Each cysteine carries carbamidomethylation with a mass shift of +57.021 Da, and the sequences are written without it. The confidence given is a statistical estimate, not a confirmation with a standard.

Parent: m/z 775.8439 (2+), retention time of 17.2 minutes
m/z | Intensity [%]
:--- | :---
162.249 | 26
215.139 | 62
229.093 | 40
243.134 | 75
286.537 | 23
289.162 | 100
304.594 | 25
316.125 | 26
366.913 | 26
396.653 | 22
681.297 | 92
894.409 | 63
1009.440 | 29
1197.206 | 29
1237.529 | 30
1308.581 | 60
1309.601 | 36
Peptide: IEANNDNVNYDNR (99%)
Mods: none; Molecular formula: C62H95N21O26; Calculated monoisotopic mass: 1549.6757 Da; Precursor error: -1.6 ppm; Cleavages seen: 6 of 12
Ion assignments:
m/z 215.139: a2
m/z 229.093: NN internal
m/z 243.134: b2
m/z 289.162: y2
m/z 681.297: y5
m/z 894.409: y7
m/z 1009.440: y8
m/z 1237.529: y10
m/z 1308.581: y11

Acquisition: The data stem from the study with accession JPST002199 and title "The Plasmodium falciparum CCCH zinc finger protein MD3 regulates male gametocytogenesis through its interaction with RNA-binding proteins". Conditions of this sample: organism: Plasmodium falciparum. Proteolytic enzyme: trypsin. Fragmentation type: HCD.